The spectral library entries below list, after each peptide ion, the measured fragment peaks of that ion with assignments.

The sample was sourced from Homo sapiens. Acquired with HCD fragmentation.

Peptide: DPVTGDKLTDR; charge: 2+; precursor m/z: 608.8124
125.071 18
129.102 39
158.093 22 y1-NH3
167.082 26
169.133 178 int(PV-CO)
171.076 17
173.129 12 int(VT-CO)
175.119 309 y1
185.092 243 a2
195.076 14 b2-H2O
196.060 58
197.128 101 int(PV)
201.123 28 int(VT)
213.087 292 b2
226.119 20
244.129 13 int(DK)
252.134 13
274.103 13 int(TGD)
280.165 15 int(PVT-H2O)
284.162 24 a3
290.145 26 y2
294.144 98 b3-H2O
298.175 49 int(PVT)
312.155 196 b3
391.193 81 y3
395.193 49 b4-H2O
402.197 19 int(TGDK)
402.714 33 y7^2
413.202 75 b4
444.232 32 y8-H2O^2
452.214 16 b5-H2O
453.238 275 y8^2
470.223 25 b5
493.767 19 y9-H2O^2
497.271 14
502.772 115 y9^2
504.277 117 y4
507.766 13
515.281 25
542.293 114 y10-H2O^2
551.298 761 y10^2
585.255 20 b6
590.802 27
591.296 20
598.321 19 int(PVTGDK)
599.807 78 precursor-H2O^2
600.306 93 precursor-H2O^2+i
615.348 15 y5-NH3
632.372 328 y5
713.347 13 b7
731.357 27
747.399 86 y6
786.411 13 y7-H2O
787.400 13 y7-NH3
804.420 470 y7
826.429 16 b8
861.440 32
887.456 48 y8-H2O
888.446 53 y8-NH3
905.468 999 y8
927.476 32 b9
986.521 15 y9-H2O
1004.536 211 y9
1042.507 20 b10
Chance of being right: 99%

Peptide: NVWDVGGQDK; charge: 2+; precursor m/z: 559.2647
101.071 42 imm. Q
110.071 83
120.081 72
127.086 116
129.102 114 y1-H2O
130.065 37
130.086 45 y1-NH3
136.075 132
141.102 152
143.118 34
147.112 82 y1
156.076 24
157.097 27 int(VG)
159.076 26
159.091 223 imm. W
169.097 156
170.059 48
173.092 57
175.118 42
183.112 26
185.164 44
186.123 999 a2
187.107 23
199.180 38
201.123 64
204.134 24
214.118 188 b2
215.139 39
216.134 38
221.128 30
243.108 28 int(GGQ)
244.129 30 y2-H2O
249.159 120
256.165 30
258.145 34
262.139 88 y2
277.154 56
285.087 27
302.113 89 int(WD)
339.202 26
357.212 32
358.135 54 int(GGQD)
372.187 35 y3-H2O
373.171 49 y3-NH3
390.197 23 y3
400.196 25 b3
401.181 32 int(VWD)
412.182 28
444.197 47 y8-NH3^2
447.219 90 y4
457.202 37
504.240 304 y5
515.224 42 b4
586.282 22 y6-NH3
603.308 309 y6
615.309 43
701.308 32 y7-NH3
718.336 337 y7
728.393 40
841.473 24
886.406 32 y8-H2O
887.386 47 y8-NH3
904.415 486 y8
1013.466 29
Chance of being right: 99%

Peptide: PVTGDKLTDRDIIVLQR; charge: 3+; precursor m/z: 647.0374
110.072 20
120.081 21
129.103 89
130.087 25
136.076 197
143.118 30
147.113 28
169.133 562 a2
171.113 22
173.129 71 int(VT-CO)
175.119 119 y1
185.165 19 int(IV-CO)
197.128 195 b2
199.108 17
201.125 58 int(VT)
213.161 24 int(IV)
215.103 20
219.101 65
244.166 69
303.180 18 y2
310.178 25
310.211 19
312.180 16
321.156 27
331.170 23
376.152 71
416.263 24 y3
443.254 18
447.219 19
471.211 35
475.218 21
493.207 17
494.210 22
506.819 103 y8^2
515.338 30 y4
537.242 24
558.795 20
581.663 147 y15^3
589.981 19
600.318 21
614.688 84 y16^3
614.856 66 y10^2
628.418 27 y5
641.035 97 precursor-H2O^3
671.390 57 y11^2
735.444 202 y12^2
741.504 59 y6
768.427 30
777.471 127
792.959 29 y13^2
793.460 33 y13^2+i
814.451 21
821.469 224 y14^2
857.531 22
863.487 67 y15-NH3^2
871.991 999 y15^2
873.975 23
921.529 134 y16^2
922.029 222 y16^2+i
1057.454 19
1092.568 25
1274.743 21
1324.754 18 y11-NH3
1327.738 21
Chance of being right: 99%

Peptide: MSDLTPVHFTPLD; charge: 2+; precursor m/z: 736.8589
110.072 228 imm. H
120.081 70 imm. F
129.103 55
146.064 203
173.129 79
183.149 513 int(PL-CO)
191.084 285 a2
201.124 187
203.067 54 int(SD)
211.144 577 int(PL)
215.139 71 int(LT)
219.079 291 b2
247.129 89 y2
285.136 74 int(HF)
316.095 348 b3-H2O
316.148 107 int(SDL)
324.147 69
330.167 55 int(DLT)
334.106 999 b3
334.186 300 int(PVH)
344.181 820 y3
368.170 54 int(HFT-H2O)
386.181 201 int(HFT)
399.189 207
412.198 159
417.146 80
417.196 58 int(SDLT)
419.197 240 a4
435.155 61
435.237 83 int(TPVH)
445.230 75 y4
447.189 54 b4
481.259 196 int(PVHF)
513.246 157
530.230 140 b5-H2O
548.242 143 b5
554.302 86
564.294 264
565.289 68
582.304 758 int(PVHFT)
663.353 58
665.343 62
683.360 195
684.353 62
729.359 240 y6
792.432 70
810.418 59 y7-H2O
881.426 153 b8
893.481 79
907.449 123
911.462 172
925.474 496 y8
968.554 53
1026.529 342 y9
1028.500 158 b9
1029.490 78
1085.514 88
1111.533 88 b10-H2O
1121.588 60 y10-H2O
1129.534 357 b10
1139.622 66 y10
1254.633 68 y11
1255.641 81 y11+i
1341.665 204 y12
Chance of being right: 99%